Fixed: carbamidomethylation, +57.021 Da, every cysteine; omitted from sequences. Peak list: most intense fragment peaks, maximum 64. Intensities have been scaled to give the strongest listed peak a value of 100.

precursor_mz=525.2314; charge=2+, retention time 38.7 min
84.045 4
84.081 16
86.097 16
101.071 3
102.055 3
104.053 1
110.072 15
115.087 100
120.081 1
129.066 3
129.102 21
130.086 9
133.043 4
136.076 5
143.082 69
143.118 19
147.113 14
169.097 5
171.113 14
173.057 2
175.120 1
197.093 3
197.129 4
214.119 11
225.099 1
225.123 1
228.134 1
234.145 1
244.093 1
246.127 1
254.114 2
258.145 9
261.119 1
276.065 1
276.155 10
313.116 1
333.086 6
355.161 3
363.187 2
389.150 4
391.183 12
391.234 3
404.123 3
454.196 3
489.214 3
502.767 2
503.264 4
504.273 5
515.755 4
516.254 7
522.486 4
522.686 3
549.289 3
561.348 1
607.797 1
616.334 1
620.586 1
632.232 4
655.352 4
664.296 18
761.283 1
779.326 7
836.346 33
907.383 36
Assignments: 84.05 imm E-H2O | 84.08 imm K-NH3 | 86.10 imm L/I | 101.07 int. AG-CO | 102.06 imm E | 115.09 a1 | 129.07 int. AG | 129.10 y1-H2O | 130.09 y1-NH3 | 133.04 imm C(cam) | 143.08 b1 | 147.11 y1 | 173.06 int. GD | 214.12 b2 | 244.09 int. AGD | 258.15 y2-H2O | 276.07 int. DC | 276.16 y2 | 333.09 int. GDC | 389.15 int. DCL | 391.18 y3 | 404.12 int. AGDC | 454.20 y8²⁺ | 664.30 y5 | 779.33 y6 | 836.35 y7 | 907.38 y8
Ranking:
  (carb)-VAGDCLDEK: 99%
Modified residues: carbamylation on the N-terminus | Chemical formula: C41H68N12O18S | Calculated mass: 1048.4495 Da | Error: -1.2 ppm | Intensity explained: 76% | Bonds covered: 7 of 8 | Source protein: Leucine-rich repeat-containing protein 59 (LRRC59, Q96AG4) | Residues: 127-135 | Protein's organism: Homo sapiens | Stretches of unproven order: C5-L6

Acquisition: The sample was taken from Homo sapiens. Sample conditions: strain: U2OS; treatment: hydroxyurea; time: 2 h; extract: His10-SUMO-2 conjugate purification (denaturing). The proteins had been digested by trypsin. MS/MS fragmentation: HCD.